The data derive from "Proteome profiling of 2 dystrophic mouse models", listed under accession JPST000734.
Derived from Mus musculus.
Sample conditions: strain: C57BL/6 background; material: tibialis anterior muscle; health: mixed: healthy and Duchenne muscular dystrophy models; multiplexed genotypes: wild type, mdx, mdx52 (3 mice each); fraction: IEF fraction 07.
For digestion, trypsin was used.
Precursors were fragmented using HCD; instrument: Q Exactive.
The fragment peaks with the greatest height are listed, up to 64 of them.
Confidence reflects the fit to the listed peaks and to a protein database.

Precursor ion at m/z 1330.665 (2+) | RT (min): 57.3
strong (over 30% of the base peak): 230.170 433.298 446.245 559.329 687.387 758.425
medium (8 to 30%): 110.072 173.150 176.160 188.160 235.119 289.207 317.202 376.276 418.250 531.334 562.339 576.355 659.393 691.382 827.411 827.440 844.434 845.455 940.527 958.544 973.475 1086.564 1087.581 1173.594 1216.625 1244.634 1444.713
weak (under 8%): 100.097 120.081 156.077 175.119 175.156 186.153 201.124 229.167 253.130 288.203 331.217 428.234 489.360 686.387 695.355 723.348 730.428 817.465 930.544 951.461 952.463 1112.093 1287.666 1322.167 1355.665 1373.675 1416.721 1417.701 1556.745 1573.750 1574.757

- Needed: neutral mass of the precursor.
  2659.315 Da, from (m/z − 1.00728) × 2.

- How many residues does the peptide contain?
  Length: 20 residues.

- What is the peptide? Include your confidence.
  [TMT6plex]-SELQASLEEAEASLEH[Oxidation]EEGK[TMT6plex]
How sure: 90%

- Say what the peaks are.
  110.072: Imm-H | 201.124: int. SL | 230.170: cleaved tag | 289.207: a1 | 317.202: b1 | 376.276: y1 | 418.250: a2 | 428.234: b2-H2O | 433.298: y2 | 446.245: b2 | 531.334: a3 | 559.329: b3 | 562.339: y3 | 659.393: a4 | 687.387: b4 | 691.382: y4 | 730.428: a5 | 758.425: b5 | 817.465: a6 | 827.411: y5-NH3 | 827.440: b6-H2O | 844.434: y5 | 845.455: b6 | 930.544: a7 | 940.527: b7-H2O | 958.544: b7 | 973.475: y6 | 1086.564: y7 | 1087.581: b8 | 1173.594: y8 | 1216.625: b9 | 1244.634: y9 | 1287.666: b10 | 1322.167: prec-NH3++ | 1355.665: y10-H2O | 1373.675: y10 | 1444.713: y11 | 1573.750: y12 | 1574.757: y12 13C